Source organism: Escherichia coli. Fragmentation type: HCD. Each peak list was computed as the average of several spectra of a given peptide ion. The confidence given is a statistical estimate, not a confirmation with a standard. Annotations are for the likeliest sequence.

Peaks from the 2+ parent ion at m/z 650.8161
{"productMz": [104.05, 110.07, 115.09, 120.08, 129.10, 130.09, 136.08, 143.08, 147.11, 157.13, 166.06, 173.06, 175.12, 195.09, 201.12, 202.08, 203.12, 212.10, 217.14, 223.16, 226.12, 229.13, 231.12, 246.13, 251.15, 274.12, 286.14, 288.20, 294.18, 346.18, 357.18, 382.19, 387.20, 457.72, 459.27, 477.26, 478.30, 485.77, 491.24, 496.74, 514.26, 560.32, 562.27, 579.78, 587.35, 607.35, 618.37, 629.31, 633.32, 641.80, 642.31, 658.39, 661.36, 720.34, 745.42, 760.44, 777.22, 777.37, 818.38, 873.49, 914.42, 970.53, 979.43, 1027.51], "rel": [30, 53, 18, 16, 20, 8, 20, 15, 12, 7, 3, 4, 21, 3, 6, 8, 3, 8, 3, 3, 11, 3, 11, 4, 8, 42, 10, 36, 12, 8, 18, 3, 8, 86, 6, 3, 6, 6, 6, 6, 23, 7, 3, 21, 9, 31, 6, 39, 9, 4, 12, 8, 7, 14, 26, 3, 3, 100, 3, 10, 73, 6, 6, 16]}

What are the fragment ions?
175.12  y1
346.18  y3
459.27  y4
560.32  y5
720.34  y6
777.37  y7
914.42  y8
457.72  y8++
1027.51  y9
514.26  y9++
579.78  y10++
143.08  b1
274.12  b2
387.20  b3
115.09  a1
246.13  a2
641.80  precursor-H2O++
642.31  precursor-NH3++
195.09  internal HG
223.16  internal LH-CO
251.15  internal LH
382.19  internal MLH
104.05  imm. M
110.07  imm. H

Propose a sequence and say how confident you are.
(+43.01)-VMLHGC(+57.02)TIGNR, probability 99%

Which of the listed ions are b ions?
b1, b2 and b3.

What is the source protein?
Protein YrdA (yrdA, P0A9W9), residues 93 to 103.